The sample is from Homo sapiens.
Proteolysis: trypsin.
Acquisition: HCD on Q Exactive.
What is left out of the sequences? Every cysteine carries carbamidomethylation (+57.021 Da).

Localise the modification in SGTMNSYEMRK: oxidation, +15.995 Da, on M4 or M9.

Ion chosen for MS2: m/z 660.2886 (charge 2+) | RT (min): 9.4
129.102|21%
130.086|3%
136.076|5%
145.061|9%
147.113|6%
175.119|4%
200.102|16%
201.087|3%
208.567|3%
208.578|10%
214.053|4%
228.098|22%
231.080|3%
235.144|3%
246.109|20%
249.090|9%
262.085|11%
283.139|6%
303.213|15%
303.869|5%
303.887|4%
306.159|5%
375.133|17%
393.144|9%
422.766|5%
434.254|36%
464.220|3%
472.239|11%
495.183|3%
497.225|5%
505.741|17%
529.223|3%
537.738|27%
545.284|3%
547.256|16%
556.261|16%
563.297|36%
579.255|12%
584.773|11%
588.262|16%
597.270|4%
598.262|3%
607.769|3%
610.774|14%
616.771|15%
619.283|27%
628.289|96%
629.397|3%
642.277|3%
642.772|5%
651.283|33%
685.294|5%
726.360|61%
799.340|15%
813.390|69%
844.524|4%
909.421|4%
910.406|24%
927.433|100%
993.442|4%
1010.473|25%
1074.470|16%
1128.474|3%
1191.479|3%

SGTM[Oxidation]NSYEMRK, with M4 as the site. M4 accounts for y5 at 726.360, y6 at 813.390 and y7 at 927.433, which M9 cannot do.

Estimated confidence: confident, 99%
Fragment assignments: y1-H2O 129.102, y1-NH3 130.086, imm Y 136.076, b2 145.061, y1 147.113, b3-H2O 228.098, internal-TM[Oxidation]-H2O 231.080, b3 246.109, internal-TM[Oxidation] 249.090, internal-M[Oxidation]N 262.085, y2 303.213, b4-H2O 375.133, b4 393.144, y3 434.254, y7²⁺ 464.220, y8-CH4SO²⁺ 505.741, y8-NH3²⁺ 529.223, y8²⁺ 537.738, y4-H2O 545.284, y9-CH4SO²⁺ 556.261, y4 563.297, y9-H2O²⁺ 579.255, y10-CH4SO²⁺ 584.773, y9²⁺ 588.262, y10-H2O²⁺ 607.769, y10²⁺ 616.771, prec-CH4SO²⁺ 628.289, prec-H2O²⁺ 651.283, y5 726.360, y6 813.390, y7-H2O 909.421, y7-NH3 910.406, y7 927.433, y8-CH4SO 1010.473, y8 1074.470